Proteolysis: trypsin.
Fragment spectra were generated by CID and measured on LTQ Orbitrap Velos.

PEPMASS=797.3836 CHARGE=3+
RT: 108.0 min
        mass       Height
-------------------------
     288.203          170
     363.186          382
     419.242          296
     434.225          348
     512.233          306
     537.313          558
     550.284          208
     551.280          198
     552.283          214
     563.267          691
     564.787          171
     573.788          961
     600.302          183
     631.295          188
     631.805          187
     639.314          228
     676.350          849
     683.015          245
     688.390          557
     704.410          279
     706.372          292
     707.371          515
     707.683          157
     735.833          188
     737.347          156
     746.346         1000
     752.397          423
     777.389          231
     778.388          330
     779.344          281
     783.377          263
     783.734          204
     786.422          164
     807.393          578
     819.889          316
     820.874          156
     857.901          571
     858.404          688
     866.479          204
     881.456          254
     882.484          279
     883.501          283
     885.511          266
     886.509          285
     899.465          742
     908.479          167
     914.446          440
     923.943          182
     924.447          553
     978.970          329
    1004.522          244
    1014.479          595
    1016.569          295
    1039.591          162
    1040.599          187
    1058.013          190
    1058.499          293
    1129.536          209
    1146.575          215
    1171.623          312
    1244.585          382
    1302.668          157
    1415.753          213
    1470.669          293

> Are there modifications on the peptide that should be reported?
No, none to report.

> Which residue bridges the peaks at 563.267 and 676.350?
Gap 113.083: leucine or isoleucine (L/I), residue mass 113.084.

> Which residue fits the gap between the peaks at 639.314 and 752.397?
It works out to 113.083, which fits leucine or isoleucine (L/I) (residue mass 113.084).

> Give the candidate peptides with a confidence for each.
FGLASYLFTEDPELMLEASEK
How sure: 0.99

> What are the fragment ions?
363.186 (y3), 434.225 (y4), 563.267 (y5), 676.350 (y6), 807.393 (y7), 1146.575 (y10), 573.788 (y10²⁺), 631.295 (y11²⁺), 746.346 (y13²⁺), 819.889 (y14²⁺), 639.314 (b6), 752.397 (b7), 899.465 (b8), 1244.585 (b11), 1470.669 (b13), 564.787 (y10-H2O²⁺), 737.347 (y13-H2O²⁺), 881.456 (b8-H2O)

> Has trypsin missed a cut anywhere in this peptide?
None.

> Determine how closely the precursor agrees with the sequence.
The theoretical value, m/z 797.3873, yields a relative error of -4.6 ppm.

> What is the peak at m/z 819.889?
m/z: 819.889 | Ion: y14²⁺ | Description: the last 14 residues (FTEDPELMLEASEK), charge 2+